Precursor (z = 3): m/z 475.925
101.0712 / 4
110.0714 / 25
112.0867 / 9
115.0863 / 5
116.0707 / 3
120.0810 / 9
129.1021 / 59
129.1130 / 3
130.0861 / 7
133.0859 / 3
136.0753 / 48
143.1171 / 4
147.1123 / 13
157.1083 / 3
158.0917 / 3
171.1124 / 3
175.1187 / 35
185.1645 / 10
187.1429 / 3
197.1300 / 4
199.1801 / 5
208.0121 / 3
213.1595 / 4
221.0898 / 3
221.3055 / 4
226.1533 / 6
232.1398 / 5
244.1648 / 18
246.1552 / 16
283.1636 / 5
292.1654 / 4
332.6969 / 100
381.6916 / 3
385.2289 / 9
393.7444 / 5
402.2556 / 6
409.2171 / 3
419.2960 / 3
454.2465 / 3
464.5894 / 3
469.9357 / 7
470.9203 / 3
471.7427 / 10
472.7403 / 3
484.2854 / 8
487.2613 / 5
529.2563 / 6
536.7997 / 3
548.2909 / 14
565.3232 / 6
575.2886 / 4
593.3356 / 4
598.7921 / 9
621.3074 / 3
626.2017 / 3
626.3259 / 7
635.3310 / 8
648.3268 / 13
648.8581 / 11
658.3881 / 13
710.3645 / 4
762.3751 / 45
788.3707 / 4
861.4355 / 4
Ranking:
- IVRDYDVYARR	confident
Calculated monoisotopic mass: 1424.7524 Da
Explained intensity: 55%
Labelled peaks: 332.70: y5^2; 136.08: imm. Y; 762.38: b6; 175.12: y1; 548.29: y4-NH3; 648.33: y10-NH3^2; 471.74: y7^2; 185.16: a2; 112.09: imm. R-NH3; 598.79: y9-NH3^2; 385.23: y3-NH3; 484.29: b4; 626.33: b10^2; 565.32: y4; 402.26: y3; 529.26: y8^2; 283.16: y4^2; 861.44: b7; 213.16: b2; 129.11: imm. R; 157.11: y1-H2O; 381.69: b6^2; 158.09: y1-NH3

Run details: Organism(s): Homo sapiens. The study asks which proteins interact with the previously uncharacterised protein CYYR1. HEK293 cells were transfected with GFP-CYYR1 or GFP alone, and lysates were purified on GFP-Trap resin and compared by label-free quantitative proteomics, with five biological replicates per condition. Sample conditions: strain: HEK293; material: cell lysate; extract: GFP-Trap affinity pull-down. Proteins were digested with trypsin. Spectra from Q Exactive HF-X, fragmentation method HCD.